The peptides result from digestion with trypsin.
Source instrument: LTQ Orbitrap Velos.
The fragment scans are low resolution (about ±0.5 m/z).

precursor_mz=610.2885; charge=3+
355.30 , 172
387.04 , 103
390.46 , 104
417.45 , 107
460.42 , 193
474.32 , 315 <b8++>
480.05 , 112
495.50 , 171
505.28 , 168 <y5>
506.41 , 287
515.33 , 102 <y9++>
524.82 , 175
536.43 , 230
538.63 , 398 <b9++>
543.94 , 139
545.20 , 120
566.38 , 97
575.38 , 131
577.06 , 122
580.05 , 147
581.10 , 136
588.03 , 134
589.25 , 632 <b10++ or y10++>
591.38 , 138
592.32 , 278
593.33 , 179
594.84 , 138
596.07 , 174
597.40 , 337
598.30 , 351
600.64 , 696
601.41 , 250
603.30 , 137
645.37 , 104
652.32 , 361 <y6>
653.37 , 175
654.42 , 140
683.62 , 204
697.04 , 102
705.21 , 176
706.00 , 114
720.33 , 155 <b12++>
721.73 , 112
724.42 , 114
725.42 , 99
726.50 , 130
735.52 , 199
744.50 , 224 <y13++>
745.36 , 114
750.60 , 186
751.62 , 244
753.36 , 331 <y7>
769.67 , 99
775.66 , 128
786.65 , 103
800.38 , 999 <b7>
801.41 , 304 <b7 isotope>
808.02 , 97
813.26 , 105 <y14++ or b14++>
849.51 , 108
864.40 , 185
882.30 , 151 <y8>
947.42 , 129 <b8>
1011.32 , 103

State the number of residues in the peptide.
It has 16 residues.

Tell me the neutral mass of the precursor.
Taking the proton mass 1.00728 off the m/z and then multiplying by 3 gives 1827.844 Da.

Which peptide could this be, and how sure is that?
FGHPDVFFETFDVSGK (confidence 99%)